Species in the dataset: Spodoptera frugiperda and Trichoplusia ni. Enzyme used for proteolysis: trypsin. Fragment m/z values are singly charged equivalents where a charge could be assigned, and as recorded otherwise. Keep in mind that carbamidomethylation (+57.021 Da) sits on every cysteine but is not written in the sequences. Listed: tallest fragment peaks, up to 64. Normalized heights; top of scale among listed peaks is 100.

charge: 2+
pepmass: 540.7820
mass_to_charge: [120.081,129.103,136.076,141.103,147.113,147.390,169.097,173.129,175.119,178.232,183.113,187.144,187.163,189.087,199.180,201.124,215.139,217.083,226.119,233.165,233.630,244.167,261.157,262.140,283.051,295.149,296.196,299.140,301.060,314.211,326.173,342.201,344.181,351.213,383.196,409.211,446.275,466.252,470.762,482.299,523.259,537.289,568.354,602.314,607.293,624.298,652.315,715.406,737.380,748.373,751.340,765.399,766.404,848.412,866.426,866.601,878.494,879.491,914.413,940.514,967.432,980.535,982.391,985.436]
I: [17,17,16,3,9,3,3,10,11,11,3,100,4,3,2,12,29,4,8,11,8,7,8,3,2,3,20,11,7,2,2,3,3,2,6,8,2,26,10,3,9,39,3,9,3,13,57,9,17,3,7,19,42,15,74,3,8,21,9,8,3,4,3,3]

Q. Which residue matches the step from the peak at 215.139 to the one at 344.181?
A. The peaks are 129.042 apart, matching glutamate (E) with residue mass 129.043.

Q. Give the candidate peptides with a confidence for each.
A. TIELTNFDK - 0.99

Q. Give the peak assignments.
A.
- 120.081: Imm-F
- 129.103: y1-H2O
- 147.113: y1
- 187.144: a2
- 215.139: b2
- 262.140: y2
- 326.173: b3-H2O
- 344.181: b3
- 409.211: y3
- 624.298: y5
- 737.380: y6
- 848.412: y7-H2O
- 866.426: y7

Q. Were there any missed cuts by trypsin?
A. None were missed.